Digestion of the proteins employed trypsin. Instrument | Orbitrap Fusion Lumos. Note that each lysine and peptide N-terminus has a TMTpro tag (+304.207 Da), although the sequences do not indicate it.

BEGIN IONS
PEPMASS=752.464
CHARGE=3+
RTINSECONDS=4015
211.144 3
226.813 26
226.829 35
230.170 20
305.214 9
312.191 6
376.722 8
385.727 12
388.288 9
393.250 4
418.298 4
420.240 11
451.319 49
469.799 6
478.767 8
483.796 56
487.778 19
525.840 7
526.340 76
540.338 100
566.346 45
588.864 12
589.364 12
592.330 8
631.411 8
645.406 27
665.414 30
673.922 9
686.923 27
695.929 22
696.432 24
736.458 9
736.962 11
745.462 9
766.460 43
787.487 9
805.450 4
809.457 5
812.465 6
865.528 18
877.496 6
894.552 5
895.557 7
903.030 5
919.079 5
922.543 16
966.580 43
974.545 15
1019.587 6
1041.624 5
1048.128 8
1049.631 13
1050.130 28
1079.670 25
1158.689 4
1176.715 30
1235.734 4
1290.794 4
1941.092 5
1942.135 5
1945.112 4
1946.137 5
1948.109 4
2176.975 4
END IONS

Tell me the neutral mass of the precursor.
A neutral mass of 2254.370 Da follows from (m/z − 1.00728) × 3.

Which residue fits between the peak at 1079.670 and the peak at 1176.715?
The gap comes to 97.045. The residue that fits is proline (P), residue mass 97.053.

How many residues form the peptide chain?
A total of 12 residues.

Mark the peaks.
451.319 y1; 566.346 y2; 665.414 y3; 766.460 y4; 865.528 y5; 420.240 b1; 966.580 b3; 483.796 b3++; 1079.670 b4; 540.338 b4++; 1176.715 b5; 588.864 b5++; 645.406 b6++; 695.929 b7++; 745.462 b8++; 903.030 b11++; 686.923 b7-H2O++; 736.458 b8-H2O++; 211.144 int(IP); 312.191 int(PLT); 305.214 tag ion; 589.364 b5++ isotope; 696.432 b7++ isotope; 736.962 b8-H2O++ isotope

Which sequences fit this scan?
DKNIPLTVTVDK 0.99

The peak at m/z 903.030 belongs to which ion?
mz=903.030; ion=b11++; description=the first 11 residues (DKNIPLTVTVD), charge 2+

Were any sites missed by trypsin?
1 left uncut: after K2.